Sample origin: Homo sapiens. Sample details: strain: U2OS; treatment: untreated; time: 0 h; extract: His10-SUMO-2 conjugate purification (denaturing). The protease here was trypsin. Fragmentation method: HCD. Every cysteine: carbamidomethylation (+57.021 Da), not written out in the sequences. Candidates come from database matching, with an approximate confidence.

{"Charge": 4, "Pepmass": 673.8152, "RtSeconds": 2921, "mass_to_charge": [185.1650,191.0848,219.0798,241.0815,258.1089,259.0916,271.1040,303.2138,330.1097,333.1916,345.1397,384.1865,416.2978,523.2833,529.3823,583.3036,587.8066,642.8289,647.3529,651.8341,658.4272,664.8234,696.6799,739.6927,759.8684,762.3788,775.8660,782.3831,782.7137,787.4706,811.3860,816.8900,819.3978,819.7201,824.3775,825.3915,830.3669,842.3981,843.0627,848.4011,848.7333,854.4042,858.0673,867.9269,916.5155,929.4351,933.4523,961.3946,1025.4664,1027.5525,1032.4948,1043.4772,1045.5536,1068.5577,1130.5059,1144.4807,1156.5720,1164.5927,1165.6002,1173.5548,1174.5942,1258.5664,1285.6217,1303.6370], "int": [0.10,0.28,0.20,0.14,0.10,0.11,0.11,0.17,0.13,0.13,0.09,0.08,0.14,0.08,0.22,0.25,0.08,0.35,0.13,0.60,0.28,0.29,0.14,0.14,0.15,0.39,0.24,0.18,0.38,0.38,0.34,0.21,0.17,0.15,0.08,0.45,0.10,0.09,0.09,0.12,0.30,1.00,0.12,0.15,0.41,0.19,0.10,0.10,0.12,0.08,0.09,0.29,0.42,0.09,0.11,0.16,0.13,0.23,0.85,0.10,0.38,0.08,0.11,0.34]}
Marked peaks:
303.2138 → y2+ +RK
416.2978 → y3+ +L
529.3823 → y4+ +L
658.4272 → y5+ +E
787.4706 → y6+ +E
916.5155 → y7+ +E
1045.5536 → y8+ +E
523.2833 → y8++
1174.5942 → y9+ +E
587.8066 → y9++
1303.6370 → y10+ +E
759.8684 → y12++ +SQ
816.8900 → y13++ +N
696.6799 → y17+++
739.6927 → y18+++ +E
782.3831 → y19+++ +Q
825.3915 → y20+++ +E
854.4042 → y21+++ +S
219.0798 → b2+ +MS
1027.5525 → y8-H2O+
1285.6217 → y10-H2O+
330.1097 → b3-H2O+
191.0848 → a2+
241.0815 → internal EE-H2O
258.1089 → internal EQ
259.0916 → internal EE
345.1397 → internal SEQ
782.7137 → y19+++ 13C
Rank 1: MSEQEAREVNSQEEEEEELLRK - near certain, 99%
Modifications: none
Chemical formula: C108H178N32O46S
Calculated monoisotopic mass: 2691.2294 Da
Backbone bonds with an ion: 16 of 21
From protein: BRCA1-A complex subunit RAP80 (UIMC1, Q96RL1)
Location: 91-112
Protein's organism: Homo sapiens